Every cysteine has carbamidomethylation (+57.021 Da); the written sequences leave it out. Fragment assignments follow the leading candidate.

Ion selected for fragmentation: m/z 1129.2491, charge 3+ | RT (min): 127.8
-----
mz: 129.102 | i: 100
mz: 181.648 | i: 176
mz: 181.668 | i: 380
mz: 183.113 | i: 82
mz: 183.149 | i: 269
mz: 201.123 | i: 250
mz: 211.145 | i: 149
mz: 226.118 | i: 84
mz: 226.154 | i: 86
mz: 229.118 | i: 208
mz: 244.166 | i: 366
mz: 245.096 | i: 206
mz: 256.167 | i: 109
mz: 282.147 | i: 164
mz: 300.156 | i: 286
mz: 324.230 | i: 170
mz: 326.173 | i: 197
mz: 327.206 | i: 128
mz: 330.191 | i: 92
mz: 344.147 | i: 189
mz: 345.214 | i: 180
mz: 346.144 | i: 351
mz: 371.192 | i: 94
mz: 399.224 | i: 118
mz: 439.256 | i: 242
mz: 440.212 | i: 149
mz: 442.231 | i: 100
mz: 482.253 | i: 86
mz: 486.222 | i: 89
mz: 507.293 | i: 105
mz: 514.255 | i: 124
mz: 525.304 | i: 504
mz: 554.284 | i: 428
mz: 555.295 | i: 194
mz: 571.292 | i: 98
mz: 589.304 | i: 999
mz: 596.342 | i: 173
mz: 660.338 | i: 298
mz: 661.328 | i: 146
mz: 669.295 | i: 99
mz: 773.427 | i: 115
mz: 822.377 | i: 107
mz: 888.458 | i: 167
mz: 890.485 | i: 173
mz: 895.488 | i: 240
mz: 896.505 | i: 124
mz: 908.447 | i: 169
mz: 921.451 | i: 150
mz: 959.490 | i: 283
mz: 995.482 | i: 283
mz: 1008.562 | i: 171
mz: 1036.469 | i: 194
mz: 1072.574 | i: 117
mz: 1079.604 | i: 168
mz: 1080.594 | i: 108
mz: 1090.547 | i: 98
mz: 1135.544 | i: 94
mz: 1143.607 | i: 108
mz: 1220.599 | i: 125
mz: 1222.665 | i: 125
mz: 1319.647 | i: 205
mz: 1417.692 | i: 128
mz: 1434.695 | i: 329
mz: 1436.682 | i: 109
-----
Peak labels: {"y2 +PK": 244.166, "y3 +T": 345.214, "y5 +PM[Oxidation]": 589.304, "y6 +A": 660.338, "y7 +I": 773.427, "y8 +D": 888.458, "y9 +A": 959.490, "y10 +L": 1072.574, "y11 +A": 1143.607, "b2 +EV": 229.118, "b3 +A": 300.156, "b4 +V": 399.224, "b5 +D": 514.255, "b9": 908.447, "b10 +S": 995.482, "b12 +PQ": 1220.599, "b13 +V": 1319.647, "b14 +D": 1434.695, "y1-H2O": 129.102, "y2-H2O": 226.154, "y3-H2O": 327.206, "y5-CH4SO": 525.304, "y5-H2O": 571.292, "y6-CH4SO": 596.342, "y9-CH4SO": 895.488, "b3-H2O": 282.147, "a2": 201.123, "PI-CO internal": 183.149, "PI internal": 211.145, "PQ internal": 226.118, "PM[Oxidation] internal": 245.096, "LAA internal": 256.167, "PIL internal": 324.230, "DPI internal": 326.173, "LDD internal": 344.147, "PM[Oxidation]T internal": 346.144, "DLAA internal": 371.192, "DPIL internal": 439.256, "PQVD internal": 440.212, "PILDD internal": 554.284}
Proposed sequence: EVAVDVASHSPQVDPILDDLAAALADIAPM[Oxidation]TPK 98%
Modifications: oxidation on M30; Matched intensity: 73%; Bond coverage: 18 of 32; Species: Mycobacterium tuberculosis; Measured neutral mass: 3384.725 Da; Residues the ladder does not order: E1-V2, V6-H9, P11-Q12, P15-A22, P29-M30, P32-K33

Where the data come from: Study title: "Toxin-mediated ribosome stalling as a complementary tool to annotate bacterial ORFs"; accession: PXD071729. Sample origin: Mycobacterium tuberculosis H37Rv. enzyme=trypsin. Spectra were acquired on Orbitrap Eclipse.